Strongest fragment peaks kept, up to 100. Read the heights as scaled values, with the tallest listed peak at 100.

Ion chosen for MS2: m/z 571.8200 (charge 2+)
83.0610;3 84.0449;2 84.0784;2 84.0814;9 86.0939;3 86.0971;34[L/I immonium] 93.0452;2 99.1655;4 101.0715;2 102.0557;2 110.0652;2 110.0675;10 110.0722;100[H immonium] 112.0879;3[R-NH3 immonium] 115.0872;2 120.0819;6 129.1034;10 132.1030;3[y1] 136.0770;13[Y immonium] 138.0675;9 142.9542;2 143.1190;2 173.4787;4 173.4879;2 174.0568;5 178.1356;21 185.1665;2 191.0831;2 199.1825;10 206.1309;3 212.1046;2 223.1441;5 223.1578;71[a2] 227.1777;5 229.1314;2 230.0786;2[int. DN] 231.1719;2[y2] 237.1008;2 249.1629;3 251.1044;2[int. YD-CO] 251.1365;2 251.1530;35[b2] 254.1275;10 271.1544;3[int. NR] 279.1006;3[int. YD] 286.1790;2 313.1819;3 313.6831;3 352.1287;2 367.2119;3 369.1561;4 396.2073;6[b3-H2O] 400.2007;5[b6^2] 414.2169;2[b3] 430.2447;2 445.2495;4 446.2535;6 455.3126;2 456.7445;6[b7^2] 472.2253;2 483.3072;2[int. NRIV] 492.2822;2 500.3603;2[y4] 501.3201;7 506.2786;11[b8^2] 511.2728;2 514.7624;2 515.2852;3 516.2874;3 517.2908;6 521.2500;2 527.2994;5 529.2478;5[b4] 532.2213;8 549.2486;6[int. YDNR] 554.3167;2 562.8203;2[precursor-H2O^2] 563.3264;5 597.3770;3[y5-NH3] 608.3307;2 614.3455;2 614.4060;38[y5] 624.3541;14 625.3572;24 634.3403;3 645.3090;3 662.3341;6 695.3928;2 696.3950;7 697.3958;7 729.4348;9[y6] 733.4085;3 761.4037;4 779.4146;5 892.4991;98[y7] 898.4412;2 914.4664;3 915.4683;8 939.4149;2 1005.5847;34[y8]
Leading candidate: HIYDNRIVL
Posterior probability: 99%
Modifications: none; Molecular formula: C52H83N15O14; Calculated mass: 1141.6244 Da; Error: +0.9 ppm; Backbone bonds with an ion: 8 of 8; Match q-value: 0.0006; Protein: UDP-N-acetylglucosamine--peptide N-acetylglucosaminyltransferase 110 kDa subunit (OGT, O15294); Residues: 728-736; Neutral mass: 1141.625 Da

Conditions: The origin of the sample is Homo sapiens. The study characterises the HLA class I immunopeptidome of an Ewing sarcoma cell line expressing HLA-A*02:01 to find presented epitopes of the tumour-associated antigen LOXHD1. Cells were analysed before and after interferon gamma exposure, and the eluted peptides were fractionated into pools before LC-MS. The sample: run type: fraction series; strain: SK-N-MC expressing HLA-A*02:01; material: cells; health: Ewing sarcoma; treatment: interferon gamma; dose: 100 IU/mL; time: 24 h; extract: HLA class I peptides (bb7.2 immunoprecipitation); fraction: 1. A protease was not used on the sample before the peptides were measured. The spectra come from Orbitrap Fusion, and fragmentation was by HCD.